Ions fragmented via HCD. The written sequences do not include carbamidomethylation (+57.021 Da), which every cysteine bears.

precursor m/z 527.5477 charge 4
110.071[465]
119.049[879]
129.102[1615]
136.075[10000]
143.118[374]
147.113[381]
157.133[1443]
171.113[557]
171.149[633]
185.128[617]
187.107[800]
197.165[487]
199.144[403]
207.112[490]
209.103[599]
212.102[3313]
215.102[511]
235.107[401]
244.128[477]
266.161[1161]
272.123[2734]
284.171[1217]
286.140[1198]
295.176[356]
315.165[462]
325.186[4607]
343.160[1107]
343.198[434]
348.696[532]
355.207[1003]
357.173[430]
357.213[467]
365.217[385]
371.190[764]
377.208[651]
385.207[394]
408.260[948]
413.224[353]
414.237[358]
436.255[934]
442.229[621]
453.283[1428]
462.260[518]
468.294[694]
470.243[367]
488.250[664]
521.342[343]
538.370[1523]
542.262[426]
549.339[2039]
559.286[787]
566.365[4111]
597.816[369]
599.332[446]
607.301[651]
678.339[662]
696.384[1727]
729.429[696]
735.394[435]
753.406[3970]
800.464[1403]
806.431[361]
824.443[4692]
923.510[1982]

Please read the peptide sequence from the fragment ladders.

Given a precursor m/z of 527.5477 and a charge of 4+, the neutral mass equals 2106.162 Da.

y-ion series, C-terminus onward, starting at 19.018 (water plus a proton):
y1 147.113: +128.095 = K
y2 284.171: +137.058 = H
y3 355.207: +71.036 = A
y4 468.294: +113.087 = L/I
y5 599.332: +131.038 = M
y6 696.384: +97.052 = P
y7 753.406: +57.022 = G
y8 824.443: +71.037 = A
y9 923.510: +99.067 = V
Difference between MH+ and the last y ion: 1183.66 = a stretch of undetermined residues

b-ion ladder, read starting at the N-terminus, from a single proton (1.007):
b ion 453.283: +452.276 = a stretch of undetermined residues
b ion 566.365: +113.082 = L/I
b ion 729.429: +163.064 = Y
b ion 800.464: +71.035 = A

b 800.464 plus y 923.510 differs from the neutral mass plus two protons by 384.20 = a stretch of undetermined residues

That gives [452.276 Da]LYA[384.20 Da]VAGPMLAHK; these steps do not settle the rest. Leu and Ile weigh the same, so both are written L.

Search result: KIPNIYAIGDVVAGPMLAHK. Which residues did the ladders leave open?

Gap 452.276 -> KIPN (452.275)
Gap 384.20 -> IGDV (384.201)
Peptide mass: 2106.166 Da (calculated).

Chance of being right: 99%
Peak assignments:
110.071 imm H
129.102 y(1)-H2O
136.075 imm Y
143.118 internal IG-CO
147.113 y(1)
157.133 internal AI-CO
171.113 internal IG
171.149 internal VV-CO
185.128 internal AI
187.107 internal DV-CO
199.144 internal VV
207.112 internal YA-CO
209.103 internal AH
212.102 internal PN
215.102 internal DV
235.107 internal YA
266.161 y(2)-H2O
272.123 internal GDV
284.171 y(2)
286.140 internal IGD
325.186 internal IPN
348.696 y(6) 2+
355.207 y(3)
357.173 internal AIGD
365.217 b(6) 2+
371.190 internal GDVV
377.208 y(7) 2+
385.207 internal IGDV
413.224 internal PMLA
436.255 b(4)-NH3
453.283 b(4)
462.260 y(9) 2+
468.294 y(4)
488.250 internal PNIY
538.370 a(5)
549.339 b(5)-NH3
559.286 internal PNIYA
566.365 b(5)
597.816 y(12) 2+
599.332 y(5)
696.384 y(6)
729.429 b(6)
753.406 y(7)
800.464 b(7)
824.443 y(8)
923.510 y(9)